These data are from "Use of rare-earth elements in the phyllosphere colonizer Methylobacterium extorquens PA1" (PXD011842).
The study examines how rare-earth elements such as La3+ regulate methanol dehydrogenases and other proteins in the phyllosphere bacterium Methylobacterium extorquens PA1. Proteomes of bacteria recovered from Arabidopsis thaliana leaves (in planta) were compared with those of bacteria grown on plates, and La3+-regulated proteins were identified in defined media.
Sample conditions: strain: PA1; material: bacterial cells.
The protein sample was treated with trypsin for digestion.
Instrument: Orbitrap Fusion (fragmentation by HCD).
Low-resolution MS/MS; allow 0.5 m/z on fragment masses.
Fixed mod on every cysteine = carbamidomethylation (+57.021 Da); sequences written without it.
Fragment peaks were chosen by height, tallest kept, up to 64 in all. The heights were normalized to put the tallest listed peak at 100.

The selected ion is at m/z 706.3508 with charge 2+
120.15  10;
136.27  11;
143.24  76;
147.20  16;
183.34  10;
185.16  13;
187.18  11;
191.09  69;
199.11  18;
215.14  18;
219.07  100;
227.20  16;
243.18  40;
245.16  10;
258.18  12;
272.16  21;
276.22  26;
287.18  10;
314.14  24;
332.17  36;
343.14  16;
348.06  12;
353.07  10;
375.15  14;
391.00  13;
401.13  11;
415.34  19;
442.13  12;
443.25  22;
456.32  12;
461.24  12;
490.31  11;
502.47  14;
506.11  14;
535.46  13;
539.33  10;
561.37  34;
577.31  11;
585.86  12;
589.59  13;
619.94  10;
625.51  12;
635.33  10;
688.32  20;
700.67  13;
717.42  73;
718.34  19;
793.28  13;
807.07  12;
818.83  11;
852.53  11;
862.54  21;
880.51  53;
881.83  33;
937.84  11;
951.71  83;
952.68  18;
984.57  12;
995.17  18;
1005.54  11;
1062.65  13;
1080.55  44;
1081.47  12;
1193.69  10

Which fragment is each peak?
147.20: y1
191.09: a2
219.07: b2
258.18: y2-H2O
276.22: y2
314.14: b3-H2O
332.17: b3
375.15: y3
443.25: b4-H2O
461.24: b4
561.37: y4
717.42: y6
718.34: y6+i
880.51: y7
951.71: y8
952.68: y8+i
1080.55: y9
1081.47: y9+i
1193.69: y10

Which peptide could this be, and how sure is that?
SMLEAYGVWVEK
Posterior probability: 99%

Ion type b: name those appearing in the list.
b2, b3 and b4.

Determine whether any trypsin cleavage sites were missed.
No.

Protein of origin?
thioredoxin-dependent peroxiredoxin (KEC54_16610, A0AAX3W9H2), residues 97 to 108 (not unique: other genes encoding it, 2).

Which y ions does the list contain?
y1, y2, y3, y4, y6, y7, y8, y9 and y10.